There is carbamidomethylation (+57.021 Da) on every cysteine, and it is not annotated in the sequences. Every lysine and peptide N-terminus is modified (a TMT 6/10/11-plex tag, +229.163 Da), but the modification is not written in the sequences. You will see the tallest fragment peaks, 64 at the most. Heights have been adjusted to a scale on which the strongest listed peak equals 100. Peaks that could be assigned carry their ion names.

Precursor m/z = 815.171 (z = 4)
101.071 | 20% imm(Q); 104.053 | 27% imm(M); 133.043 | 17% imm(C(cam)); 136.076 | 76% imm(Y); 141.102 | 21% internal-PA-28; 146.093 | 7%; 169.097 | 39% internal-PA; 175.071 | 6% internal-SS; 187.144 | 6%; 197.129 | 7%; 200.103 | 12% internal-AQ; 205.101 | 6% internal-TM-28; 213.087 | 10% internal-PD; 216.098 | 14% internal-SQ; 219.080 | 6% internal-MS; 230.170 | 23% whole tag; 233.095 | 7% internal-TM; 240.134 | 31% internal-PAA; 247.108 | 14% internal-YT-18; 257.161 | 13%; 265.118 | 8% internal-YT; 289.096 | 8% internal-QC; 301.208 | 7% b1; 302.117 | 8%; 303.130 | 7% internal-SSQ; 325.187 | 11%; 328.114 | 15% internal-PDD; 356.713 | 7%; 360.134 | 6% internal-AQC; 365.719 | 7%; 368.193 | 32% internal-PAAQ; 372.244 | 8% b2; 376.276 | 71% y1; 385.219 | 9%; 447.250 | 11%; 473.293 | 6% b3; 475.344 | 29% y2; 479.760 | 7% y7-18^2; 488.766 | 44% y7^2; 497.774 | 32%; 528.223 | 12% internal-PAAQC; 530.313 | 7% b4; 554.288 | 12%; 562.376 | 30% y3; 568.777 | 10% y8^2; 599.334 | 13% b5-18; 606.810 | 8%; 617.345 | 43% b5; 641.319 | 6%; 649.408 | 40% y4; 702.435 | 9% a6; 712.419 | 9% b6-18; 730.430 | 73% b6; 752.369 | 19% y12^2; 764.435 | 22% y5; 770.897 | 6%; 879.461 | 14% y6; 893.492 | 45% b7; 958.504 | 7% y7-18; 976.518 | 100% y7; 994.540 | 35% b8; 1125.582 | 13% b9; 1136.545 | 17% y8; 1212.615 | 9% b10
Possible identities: {"AATGSLYTMSSQLTLPAAQCPDDSSVK": "99%"}
Modifications: only the fixed ones
Molecular formula: C133[13C]8H231N33[15N]2O48S2
Share of listed intensity explained: 88%
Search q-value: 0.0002
Precursor neutral mass: 3256.655 Da
Order not fixed by the main ion series: S11-L15, P16-Q19

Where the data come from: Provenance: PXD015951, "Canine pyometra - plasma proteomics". Source organism: Canis lupus familiaris. Proteolysis was carried out with trypsin. The experiment used Q Exactive Plus as its mass spectrometer.